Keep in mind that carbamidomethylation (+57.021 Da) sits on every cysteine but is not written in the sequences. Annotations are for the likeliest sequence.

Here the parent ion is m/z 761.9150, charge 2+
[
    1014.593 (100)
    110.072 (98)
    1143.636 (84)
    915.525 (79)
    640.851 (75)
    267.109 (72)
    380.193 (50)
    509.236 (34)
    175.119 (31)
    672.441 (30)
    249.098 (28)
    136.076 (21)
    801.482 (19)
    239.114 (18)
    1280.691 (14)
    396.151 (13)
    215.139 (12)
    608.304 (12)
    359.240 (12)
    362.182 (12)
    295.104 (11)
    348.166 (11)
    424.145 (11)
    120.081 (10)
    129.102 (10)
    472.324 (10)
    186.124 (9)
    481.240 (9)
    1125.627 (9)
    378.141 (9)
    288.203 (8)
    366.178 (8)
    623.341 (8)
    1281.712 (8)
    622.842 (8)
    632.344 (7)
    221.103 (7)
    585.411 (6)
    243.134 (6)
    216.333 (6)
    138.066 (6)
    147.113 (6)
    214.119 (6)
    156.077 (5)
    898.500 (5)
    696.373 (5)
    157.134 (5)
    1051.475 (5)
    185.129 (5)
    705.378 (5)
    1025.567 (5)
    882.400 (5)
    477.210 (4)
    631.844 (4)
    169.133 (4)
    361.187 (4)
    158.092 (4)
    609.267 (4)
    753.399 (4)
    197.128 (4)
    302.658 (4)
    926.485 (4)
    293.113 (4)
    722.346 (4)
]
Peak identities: 175.12 (y1), 288.20 (y2), 359.24 (y3), 472.32 (y4), 585.41 (y5), 672.44 (y6), 801.48 (y7), 915.53 (y8), 1014.59 (y9), 1143.64 (y10), 1280.69 (y11), 640.85 (y11++), 705.38 (y12++), 243.13 (b2), 380.19 (b3), 509.24 (b4), 608.30 (b5), 722.35 (b6), 158.09 (y1-NH3), 898.50 (y8-NH3), 1125.63 (y10-H2O), 631.84 (y11-H2O++), 632.34 (y11-NH3++), 696.37 (y12-H2O++), 362.18 (b3-H2O), 215.14 (a2), 481.24 (a4), 753.40 (p-NH3++), 157.13 (internal-LA-CO), 185.13 (internal-LA), 186.12 (internal-VN-CO), 214.12 (internal-VN), 239.11 (internal-EH-CO), 249.10 (internal-EH-H2O), 267.11 (internal-EH), 348.17 (internal-HEV-H2O), 366.18 (internal-HEV), 378.14 (internal-EHE-H2O), 396.15 (internal-EHE), 110.07 (imm H)
ID: IEHEVNESILALR
Match probability: 99%
Mods: none | Intensity explained: 85% | Bonds covered: 12 of 12 | Protein: Ferritin (EmuJ_000382200, A0A068Y3H6) | Position in protein: 102-114

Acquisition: Sample: Echinococcus multilocularis. The sample: material: metacestode vesicle tissue; method: nanoLC C18, Q Exactive, data-dependent label-free. Protease used: trypsin. Spectra were acquired by HCD fragmentation.